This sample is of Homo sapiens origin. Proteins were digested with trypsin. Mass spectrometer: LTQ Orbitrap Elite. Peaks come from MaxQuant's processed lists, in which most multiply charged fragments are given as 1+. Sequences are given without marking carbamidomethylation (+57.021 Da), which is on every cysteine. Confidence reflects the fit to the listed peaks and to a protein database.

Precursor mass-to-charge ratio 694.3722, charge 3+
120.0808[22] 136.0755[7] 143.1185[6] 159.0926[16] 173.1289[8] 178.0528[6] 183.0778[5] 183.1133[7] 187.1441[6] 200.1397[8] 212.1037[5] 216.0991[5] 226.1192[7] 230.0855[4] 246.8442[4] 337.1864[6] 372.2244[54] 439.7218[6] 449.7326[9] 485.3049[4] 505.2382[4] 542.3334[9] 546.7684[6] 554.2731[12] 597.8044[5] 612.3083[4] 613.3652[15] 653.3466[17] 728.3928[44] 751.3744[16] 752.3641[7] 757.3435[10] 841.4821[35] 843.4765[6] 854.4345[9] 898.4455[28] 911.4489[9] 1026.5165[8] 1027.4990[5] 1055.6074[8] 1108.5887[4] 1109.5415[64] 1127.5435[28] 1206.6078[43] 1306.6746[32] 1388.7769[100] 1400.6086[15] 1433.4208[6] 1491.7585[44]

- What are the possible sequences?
  AVIHSENFQTLLDAGLPQK
Estimated confidence: high, 99%
Not ruled out: none close

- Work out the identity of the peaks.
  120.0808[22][imm F] 136.0755[7][n/a] 143.1185[6][a2] 159.0926[16][n/a] 173.1289[8][n/a] 178.0528[6][n/a] 183.0778[5][n/a] 183.1133[7][n/a] 187.1441[6][n/a] 200.1397[8][n/a] 212.1037[5][n/a] 216.0991[5][n/a] 226.1192[7][int PQ] 230.0855[4][n/a] 246.8442[4][n/a] 337.1864[6][n/a] 372.2244[54][y3] 439.7218[6][n/a] 449.7326[9][b8++] 485.3049[4][y4] 505.2382[4][b9-NH3++] 542.3334[9][y5] 546.7684[6][n/a] 554.2731[12][n/a] 597.8044[5][n/a] 612.3083[4][b11-NH3++] 613.3652[15][y6] 653.3466[17][n/a] 728.3928[44][y7] 751.3744[16][b7] 752.3641[7][n/a] 757.3435[10][n/a] 841.4821[35][y8] 843.4765[6][n/a] 854.4345[9][n/a] 898.4455[28][b8] 911.4489[9][n/a] 1026.5165[8][b9] 1027.4990[5][n/a] 1055.6074[8][y10] 1108.5887[4][n/a] 1109.5415[64][b10-H2O] 1127.5435[28][b10] 1206.6078[43][n/a] 1306.6746[32][n/a] 1388.7769[100][n/a] 1400.6086[15][n/a] 1433.4208[6][n/a] 1491.7585[44][n/a]

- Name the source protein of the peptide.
  Heterogeneous nuclear ribonucleoprotein Q (SYNCRIP, O60506), residues 20 to 38.

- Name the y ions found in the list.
  y3, y4, y5, y6, y7, y8 and y10.

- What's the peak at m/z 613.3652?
  Peak m/z 613.3652 -> y6: the last 6 residues (AGLPQK), charge 1+.